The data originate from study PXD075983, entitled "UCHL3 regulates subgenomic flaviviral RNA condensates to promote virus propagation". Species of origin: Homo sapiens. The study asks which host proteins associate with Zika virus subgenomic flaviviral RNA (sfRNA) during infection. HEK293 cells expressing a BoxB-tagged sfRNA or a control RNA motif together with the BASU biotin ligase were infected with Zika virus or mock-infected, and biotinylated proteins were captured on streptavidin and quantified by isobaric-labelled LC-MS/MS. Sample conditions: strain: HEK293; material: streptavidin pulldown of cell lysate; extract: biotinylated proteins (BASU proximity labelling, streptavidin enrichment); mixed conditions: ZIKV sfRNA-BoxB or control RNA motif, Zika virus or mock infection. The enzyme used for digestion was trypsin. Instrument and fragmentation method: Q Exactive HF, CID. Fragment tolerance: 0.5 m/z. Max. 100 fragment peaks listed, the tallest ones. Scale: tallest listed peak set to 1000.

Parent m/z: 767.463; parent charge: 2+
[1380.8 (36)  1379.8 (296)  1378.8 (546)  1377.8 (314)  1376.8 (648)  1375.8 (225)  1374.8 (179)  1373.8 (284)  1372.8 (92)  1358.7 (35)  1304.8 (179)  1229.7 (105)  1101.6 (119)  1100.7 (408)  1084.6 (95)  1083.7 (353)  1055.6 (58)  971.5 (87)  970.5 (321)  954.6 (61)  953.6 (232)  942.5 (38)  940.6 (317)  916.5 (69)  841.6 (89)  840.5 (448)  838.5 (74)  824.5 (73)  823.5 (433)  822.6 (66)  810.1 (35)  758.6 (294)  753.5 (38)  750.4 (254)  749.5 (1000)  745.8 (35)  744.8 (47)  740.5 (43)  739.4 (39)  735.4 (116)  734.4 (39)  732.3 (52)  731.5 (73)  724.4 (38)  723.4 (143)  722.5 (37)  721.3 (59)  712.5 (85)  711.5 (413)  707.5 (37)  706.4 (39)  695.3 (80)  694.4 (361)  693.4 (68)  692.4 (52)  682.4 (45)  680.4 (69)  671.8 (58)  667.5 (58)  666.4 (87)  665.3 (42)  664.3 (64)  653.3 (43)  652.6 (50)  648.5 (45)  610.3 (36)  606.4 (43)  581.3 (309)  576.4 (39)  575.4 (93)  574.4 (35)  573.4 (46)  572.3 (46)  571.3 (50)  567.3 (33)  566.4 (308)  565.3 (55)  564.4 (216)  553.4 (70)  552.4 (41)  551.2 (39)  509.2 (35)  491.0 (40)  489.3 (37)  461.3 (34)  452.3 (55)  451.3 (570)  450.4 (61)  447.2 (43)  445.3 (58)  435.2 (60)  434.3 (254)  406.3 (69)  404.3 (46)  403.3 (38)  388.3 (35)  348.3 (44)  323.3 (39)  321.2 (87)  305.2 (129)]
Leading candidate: [TMTpro]-EFIEFLK[TMTpro]
Confidence: 99%
Competing matches: none
Monoisotopic mass: 1532.9100 Da; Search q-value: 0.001; From protein: Rab5 GDP/GTP exchange factor (RABGEF1, Q9UJ41); Taxon: Homo sapiens; Precursor neutral mass: 1532.911 Da; Order not fixed by the main ion series: none
Identified fragments: 451.3 -> y1, 564.4 -> y2, 711.5 -> y3, 840.5 -> y4, 953.6 -> y5, 1100.7 -> y6, 434.3 -> b1, 581.3 -> b2, 694.4 -> b3, 823.5 -> b4, 970.5 -> b5, 1083.7 -> b6, 822.6 -> y4-H2O, 406.3 -> a1, 553.4 -> a2, 666.4 -> a3, 1055.6 -> a6, 758.6 -> parent-H2O^2, 435.2 -> b1 M+1, 452.3 -> y1 M+1, 565.3 -> y2 M+1, 695.3 -> b3 M+1, 712.5 -> y3 M+1, 824.5 -> b4 M+1, 841.6 -> y4 M+1, 954.6 -> y5 M+1, 971.5 -> b5 M+1, 1084.6 -> b6 M+1, 1101.6 -> y6 M+1